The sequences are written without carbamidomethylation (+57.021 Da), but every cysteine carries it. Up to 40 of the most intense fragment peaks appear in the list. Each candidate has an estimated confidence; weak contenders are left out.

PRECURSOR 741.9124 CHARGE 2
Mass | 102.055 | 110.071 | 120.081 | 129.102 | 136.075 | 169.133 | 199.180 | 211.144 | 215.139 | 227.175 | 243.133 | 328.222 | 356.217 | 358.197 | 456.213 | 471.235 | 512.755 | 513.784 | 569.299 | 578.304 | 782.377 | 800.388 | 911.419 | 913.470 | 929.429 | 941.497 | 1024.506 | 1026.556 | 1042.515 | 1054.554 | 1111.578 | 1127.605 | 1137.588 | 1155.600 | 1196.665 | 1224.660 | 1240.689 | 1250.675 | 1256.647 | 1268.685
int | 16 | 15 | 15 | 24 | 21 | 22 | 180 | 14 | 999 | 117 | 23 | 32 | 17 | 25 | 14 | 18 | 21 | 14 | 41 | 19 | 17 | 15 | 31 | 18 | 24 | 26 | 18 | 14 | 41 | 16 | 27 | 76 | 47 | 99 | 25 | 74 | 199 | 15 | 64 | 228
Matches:
1) LLEGEENRITIPV (high, 99%)
Calculated mass: 1481.8090 Da
Intensity explained: 82%
From protein: Glial fibrillary acidic protein (GFAP, P14136)
Position in protein: 369-381
Organism: Homo sapiens
Neutral mass: 1481.810 Da
Termini: one end was not made by the enzyme
Explained peaks: 215.139 is y2, 1268.685 is b11, 1240.689 is a11, 199.180 is a2, 227.175 is b2, 1155.600 is b10, 1127.605 is y10, 1256.647 is y11, 1137.588 is b10-H2O, 569.299 is b10-H2O++, 328.222 is y3, 243.133 is int LE, 578.304 is b10++, 471.235 is b8++, 356.217 is b3, 102.055 is immonium E, 1054.554 is b9, 1250.675 is b11-H2O, 211.144 is int IP, 1026.556 is a9

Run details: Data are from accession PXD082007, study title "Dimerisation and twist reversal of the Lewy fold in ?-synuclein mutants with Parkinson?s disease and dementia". organism=Homo sapiens. Recorded for this sample: material: brain; extract: sarkosyl-insoluble fraction; method: label-free LC-MS/MS, Q Exactive Plus. The peptides result from digestion with trypsin. Tandem mass spectra were obtained by HCD.